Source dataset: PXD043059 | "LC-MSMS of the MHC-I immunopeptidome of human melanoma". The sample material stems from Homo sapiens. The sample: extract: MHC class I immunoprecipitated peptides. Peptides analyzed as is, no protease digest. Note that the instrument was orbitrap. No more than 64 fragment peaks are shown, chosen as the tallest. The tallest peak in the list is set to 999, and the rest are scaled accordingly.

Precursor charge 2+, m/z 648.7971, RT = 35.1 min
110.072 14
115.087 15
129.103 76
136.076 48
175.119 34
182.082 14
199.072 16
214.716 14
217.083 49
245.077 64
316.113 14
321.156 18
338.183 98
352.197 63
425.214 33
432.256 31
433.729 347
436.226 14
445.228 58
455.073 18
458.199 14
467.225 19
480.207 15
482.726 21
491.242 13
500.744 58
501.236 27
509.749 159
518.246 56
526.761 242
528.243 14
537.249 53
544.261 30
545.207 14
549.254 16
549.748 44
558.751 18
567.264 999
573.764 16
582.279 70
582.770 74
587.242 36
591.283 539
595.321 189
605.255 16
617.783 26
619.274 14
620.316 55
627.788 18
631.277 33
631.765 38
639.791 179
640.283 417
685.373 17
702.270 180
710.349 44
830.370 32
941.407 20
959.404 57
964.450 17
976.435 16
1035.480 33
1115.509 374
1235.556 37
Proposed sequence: DEADRDKERY
Confidence: 0.99
Mods: none; Formula: C52H81N17O22; Monoisotopic mass: 1295.5742 Da; Error: +4.2 ppm; Intensity explained: 62%; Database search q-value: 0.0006; Observed mass: 1295.580 Da; Order taken from the database: none
Peak assignments: 136.076 (Imm-Y), 182.082 (y1), 217.083 (a2), 245.077 (b2), 316.113 (b3), 321.156 (y2-NH3), 338.183 (y2), 425.214 (y6-NH3(2+)), 433.729 (y6(2+)), 458.199 (ADRD internal), 467.225 (y3), 480.207 (b8(2+)), 482.726 (y7-NH3(2+)), 491.242 (y7(2+)), 518.246 (y8-NH3(2+)), 526.761 (y8(2+)), 549.254 (b9-H2O(2+)), 549.748 (b9-NH3(2+)), 582.279 (y9-H2O(2+)), 582.770 (y9-NH3(2+)), 587.242 (b5), 591.283 (y9(2+)), 595.321 (y4), 639.791 (p-H2O(2+)), 640.283 (p-NH3(2+)), 702.270 (b6), 710.349 (y5), 830.370 (b7), 959.404 (b8), 964.450 (y7-NH3), 1035.480 (y8-NH3), 1115.509 (b9)